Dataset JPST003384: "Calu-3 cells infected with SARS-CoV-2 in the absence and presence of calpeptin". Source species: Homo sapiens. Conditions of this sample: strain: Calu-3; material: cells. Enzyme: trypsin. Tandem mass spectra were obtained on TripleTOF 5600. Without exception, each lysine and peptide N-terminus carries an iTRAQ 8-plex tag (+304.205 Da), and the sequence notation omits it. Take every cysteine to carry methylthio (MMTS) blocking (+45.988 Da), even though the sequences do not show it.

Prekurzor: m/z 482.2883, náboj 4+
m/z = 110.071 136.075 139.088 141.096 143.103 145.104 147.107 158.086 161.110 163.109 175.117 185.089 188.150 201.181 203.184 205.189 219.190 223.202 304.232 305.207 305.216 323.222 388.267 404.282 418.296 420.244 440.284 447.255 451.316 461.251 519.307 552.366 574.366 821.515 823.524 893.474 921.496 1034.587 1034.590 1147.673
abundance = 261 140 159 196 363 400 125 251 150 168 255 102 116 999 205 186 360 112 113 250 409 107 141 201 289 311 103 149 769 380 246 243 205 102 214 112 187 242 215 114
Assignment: TRTEELIVQTK
Confidence in the match: 0.90
Elemental formula: C70[13C]14H148N22[15N]2O26
Calculated mass: 1925.1407 Da
Bond coverage: 5 of 10
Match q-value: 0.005
Protein: Neurolysin, mitochondrial (NLN, Q9BYT8)
Location: 59-69
Protein's organism: Homo sapiens
Interpreted peaks:
305.22  cleaved tag
451.32  y1
461.25  b5(2+)
552.37  y2
921.50  b5
1034.59  b6
1147.67  b7